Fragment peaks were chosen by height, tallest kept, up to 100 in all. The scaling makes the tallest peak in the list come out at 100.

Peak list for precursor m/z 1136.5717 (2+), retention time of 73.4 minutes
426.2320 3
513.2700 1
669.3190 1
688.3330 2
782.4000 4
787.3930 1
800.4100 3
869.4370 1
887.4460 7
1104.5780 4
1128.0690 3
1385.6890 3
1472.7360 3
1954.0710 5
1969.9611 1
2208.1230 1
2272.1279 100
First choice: PTQVSSSLSPEGTLTVEAPM(ox)PK
Probability: 65%
Runners-up: PTQVSSSLSPEGTLTVEAP(ox)MPK [10%]; PTQVSSSLSPEGTLTVEAPMP(ox)K [10%]
Same sequence; the site is what is uncertain.
Protein: Heat shock protein beta-1 (HSPB1, P04792)
Location: 150-171
Taxon: Homo sapiens
Matched peaks (top candidate): {"426.2320": "b4", "513.2700": "b5", "669.3190": "b7-18", "688.3330": "y6", "782.4000": "b8-18", "787.3930": "y7", "800.4100": "b8", "869.4370": "b9-18", "887.4460": "b9", "1128.0690": "precursor-17^2", "1385.6890": "y13", "1472.7360": "y14", "2272.1279": "precursor"}

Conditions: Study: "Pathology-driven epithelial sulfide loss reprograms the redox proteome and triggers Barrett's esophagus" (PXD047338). The sample derives from Homo sapiens. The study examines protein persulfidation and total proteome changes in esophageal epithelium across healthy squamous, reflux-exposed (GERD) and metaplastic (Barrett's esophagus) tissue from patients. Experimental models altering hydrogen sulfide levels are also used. Sample conditions: material: esophageal biopsy. The peptides result from digestion with trypsin. The mass spectrometer used for acquisition was timsTOF Pro 2.